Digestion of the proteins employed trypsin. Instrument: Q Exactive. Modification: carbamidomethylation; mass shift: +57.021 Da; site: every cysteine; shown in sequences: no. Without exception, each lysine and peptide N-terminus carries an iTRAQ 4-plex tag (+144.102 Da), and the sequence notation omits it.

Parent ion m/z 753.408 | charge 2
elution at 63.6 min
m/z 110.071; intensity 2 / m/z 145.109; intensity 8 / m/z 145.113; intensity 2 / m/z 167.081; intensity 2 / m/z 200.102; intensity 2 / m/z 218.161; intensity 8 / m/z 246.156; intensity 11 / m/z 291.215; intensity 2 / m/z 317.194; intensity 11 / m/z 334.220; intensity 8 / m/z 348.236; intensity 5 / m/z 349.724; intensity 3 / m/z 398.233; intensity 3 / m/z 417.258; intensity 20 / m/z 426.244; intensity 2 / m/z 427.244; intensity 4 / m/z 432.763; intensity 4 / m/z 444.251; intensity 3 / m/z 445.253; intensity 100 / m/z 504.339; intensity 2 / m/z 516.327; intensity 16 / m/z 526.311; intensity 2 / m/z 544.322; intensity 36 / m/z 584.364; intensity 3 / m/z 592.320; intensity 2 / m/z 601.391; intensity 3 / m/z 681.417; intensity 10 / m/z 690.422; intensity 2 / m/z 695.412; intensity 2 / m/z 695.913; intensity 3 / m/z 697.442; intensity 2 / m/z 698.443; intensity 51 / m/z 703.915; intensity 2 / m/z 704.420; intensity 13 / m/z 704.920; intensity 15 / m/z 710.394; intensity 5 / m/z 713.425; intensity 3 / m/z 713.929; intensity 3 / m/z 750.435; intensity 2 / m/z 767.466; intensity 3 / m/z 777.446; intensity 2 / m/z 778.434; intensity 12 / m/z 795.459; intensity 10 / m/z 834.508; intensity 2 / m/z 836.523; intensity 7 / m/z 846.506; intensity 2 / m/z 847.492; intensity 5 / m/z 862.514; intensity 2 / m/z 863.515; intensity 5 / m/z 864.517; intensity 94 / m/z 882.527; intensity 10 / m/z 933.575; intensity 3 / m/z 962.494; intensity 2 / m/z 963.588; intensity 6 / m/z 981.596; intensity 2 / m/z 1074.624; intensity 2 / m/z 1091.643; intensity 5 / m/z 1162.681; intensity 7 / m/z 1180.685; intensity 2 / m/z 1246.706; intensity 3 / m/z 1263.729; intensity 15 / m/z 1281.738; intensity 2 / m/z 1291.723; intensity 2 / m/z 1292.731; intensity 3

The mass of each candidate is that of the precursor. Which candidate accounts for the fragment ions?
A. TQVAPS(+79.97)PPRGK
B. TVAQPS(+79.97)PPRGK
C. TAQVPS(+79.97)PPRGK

C, that is, TAQVPS(+79.97)PPRGK. Matched b and y ions: 9 for A, 9 for B and 11 for C.

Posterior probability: 99%
Marked peaks: 291.215 = y1, 348.236 = y2, 504.339 = y3, 601.391 = y4, 698.443 = y5, 349.724 = y5++, 962.494 = y7, 246.156 = b1, 317.194 = b2, 445.253 = b3, 544.322 = b4, 584.364 = y4-NH3, 681.417 = y5-NH3, 767.466 = y6-H3PO4, 864.517 = y7-H3PO4, 432.763 = y7-H3PO4++, 963.588 = y8-H3PO4, 1091.643 = y9-H3PO4, 1162.681 = y10-H3PO4, 427.244 = b3-H2O, 526.311 = b4-H2O, 710.394 = b6-H3PO4, 218.161 = a1, 417.258 = a3, 516.327 = a4, 704.420 = parent-H3PO4++, 200.102 = int. AQ, 145.109 = cleaved tag, 704.920 = parent-H3PO4++ isotope